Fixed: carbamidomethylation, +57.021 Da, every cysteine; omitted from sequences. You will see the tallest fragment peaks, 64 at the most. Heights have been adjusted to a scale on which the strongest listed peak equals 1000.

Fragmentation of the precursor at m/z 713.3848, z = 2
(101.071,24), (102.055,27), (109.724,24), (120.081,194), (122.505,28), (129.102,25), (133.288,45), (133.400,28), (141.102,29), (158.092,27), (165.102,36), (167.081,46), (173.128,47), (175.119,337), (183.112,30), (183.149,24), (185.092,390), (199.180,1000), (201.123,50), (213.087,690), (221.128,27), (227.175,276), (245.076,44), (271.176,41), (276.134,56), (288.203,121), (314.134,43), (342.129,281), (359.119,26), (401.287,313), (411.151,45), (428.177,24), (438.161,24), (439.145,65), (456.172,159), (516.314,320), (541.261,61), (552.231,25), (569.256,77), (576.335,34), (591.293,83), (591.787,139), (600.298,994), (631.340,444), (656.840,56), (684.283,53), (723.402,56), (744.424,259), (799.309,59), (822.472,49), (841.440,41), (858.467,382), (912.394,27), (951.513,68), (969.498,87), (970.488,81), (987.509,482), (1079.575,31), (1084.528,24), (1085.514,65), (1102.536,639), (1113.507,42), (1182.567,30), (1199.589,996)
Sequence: ILPDENLDDILR, confident
Monoisotopic mass: 1424.7511 Da
Share of listed intensity explained: 87%
Bond coverage: 11 of 11
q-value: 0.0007
From protein: Succinyl-diaminopimelate desuccinylase (COPRO5265_0246, B5Y767)
Taxon: Coprothermobacter proteolyticus
Peak identities: 175.119 y1; 288.203 y2; 401.287 y3; 516.314 y4; 631.340 y5; 744.424 y6; 858.467 y7; 987.509 y8; 1102.536 y9; 1199.589 y10; 600.298 y10++; 656.840 y11++; 227.175 b2; 158.092 y1-NH3; 271.176 y2-NH3; 841.440 y7-NH3; 969.498 y8-H2O; 970.488 y8-NH3; 1084.528 y9-H2O; 1085.514 y9-NH3; 1182.567 y10-NH3; 591.293 y10-H2O++; 591.787 y10-NH3++; 199.180 a2; 185.092 int(PD-CO); 213.087 int(PD); 245.076 int(DE); 342.129 int(PDE); 359.119 int(DEN); 456.172 int(PDEN); 569.256 int(PDENL); 684.283 int(PDENLD); 102.055 immonium E
Probable co-eluting peptide: VTFQEVFSQTLK, charge 2, m/z 713.89; its peaks: 201.123 b2; 576.335 y5; 723.402 y6; 822.472 y7; 951.513 y8; 1079.575 y9

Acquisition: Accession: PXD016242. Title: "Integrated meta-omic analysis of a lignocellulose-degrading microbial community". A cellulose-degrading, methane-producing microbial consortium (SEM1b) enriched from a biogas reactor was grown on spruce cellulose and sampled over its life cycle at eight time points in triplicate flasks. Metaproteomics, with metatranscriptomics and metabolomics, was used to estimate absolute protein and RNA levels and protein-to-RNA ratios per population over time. Sample conditions: organism: SEM1b microbial consortium (Ruminiclostridium thermocellum, Coprothermobacter proteolyticus, Methanothermobacter thermautotrophicus and others); material: cells from culture; medium: spruce cellulose medium; time: 23 h. Proteolytic enzyme: trypsin. Acquisition details: instrument Q Exactive, fragmentation HCD.